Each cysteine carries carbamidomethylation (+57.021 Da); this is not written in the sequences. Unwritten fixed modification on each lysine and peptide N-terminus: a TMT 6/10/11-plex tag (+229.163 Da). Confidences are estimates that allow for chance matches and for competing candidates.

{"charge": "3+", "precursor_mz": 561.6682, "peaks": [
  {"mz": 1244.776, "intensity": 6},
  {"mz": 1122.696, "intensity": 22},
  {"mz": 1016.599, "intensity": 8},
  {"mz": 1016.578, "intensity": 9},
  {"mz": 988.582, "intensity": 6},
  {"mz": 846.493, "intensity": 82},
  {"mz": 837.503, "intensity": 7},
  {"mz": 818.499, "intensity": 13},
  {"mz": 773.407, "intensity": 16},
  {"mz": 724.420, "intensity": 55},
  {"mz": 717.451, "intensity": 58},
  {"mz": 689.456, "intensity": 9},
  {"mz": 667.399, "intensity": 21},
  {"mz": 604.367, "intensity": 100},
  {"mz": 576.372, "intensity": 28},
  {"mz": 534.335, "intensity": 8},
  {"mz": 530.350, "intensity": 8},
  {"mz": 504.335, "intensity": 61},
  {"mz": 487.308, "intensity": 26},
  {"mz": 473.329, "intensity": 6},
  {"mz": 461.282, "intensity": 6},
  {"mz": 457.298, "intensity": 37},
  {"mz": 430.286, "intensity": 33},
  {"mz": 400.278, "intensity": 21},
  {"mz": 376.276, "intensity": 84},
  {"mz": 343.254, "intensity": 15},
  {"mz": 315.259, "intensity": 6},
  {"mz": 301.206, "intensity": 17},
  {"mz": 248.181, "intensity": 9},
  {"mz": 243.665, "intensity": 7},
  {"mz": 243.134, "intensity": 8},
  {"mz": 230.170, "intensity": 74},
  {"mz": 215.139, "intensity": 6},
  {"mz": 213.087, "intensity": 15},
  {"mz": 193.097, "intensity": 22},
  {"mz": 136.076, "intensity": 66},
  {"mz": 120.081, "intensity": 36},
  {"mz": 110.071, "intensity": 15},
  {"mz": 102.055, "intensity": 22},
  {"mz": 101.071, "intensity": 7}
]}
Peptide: AVGFLEIGYQK
P(correct): 99%
Precursor mass error: +1.1 ppm | Share of listed intensity explained: 80% | Cleavages seen: 10 of 10 | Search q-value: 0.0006 | Observed mass: 1681.983 Da | Order not fixed by the main ion series: none
Matched peaks: [(376.276, "y1"), (504.335, "y2"), (667.399, "y3"), (724.420, "y4"), (837.503, "y5"), (301.206, "b1"), (400.278, "b2"), (457.298, "b3"), (604.367, "b4"), (717.451, "b5"), (846.493, "b6"), (1016.599, "b8"), (487.308, "y2-NH3"), (576.372, "a4"), (689.456, "a5"), (818.499, "a6"), (215.139, "internal-LE-CO"), (243.134, "internal-LE"), (101.071, "imm Q"), (102.055, "imm E"), (120.081, "imm F"), (136.076, "imm Y"), (230.170, "intact tag")]

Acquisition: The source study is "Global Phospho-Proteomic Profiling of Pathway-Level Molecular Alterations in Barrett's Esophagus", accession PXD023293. organism=Homo sapiens. Sample conditions: material: esophageal biopsy; multiplexed: Barrett's esophagus, paired adjacent normal and non-Barrett's control biopsies. The sample was digested using trypsin. Mass spectrometer used: Q Exactive HF-X. These are deconvoluted peaks, so an ion of higher charge, the precursor included, can appear at its 1+ m/z.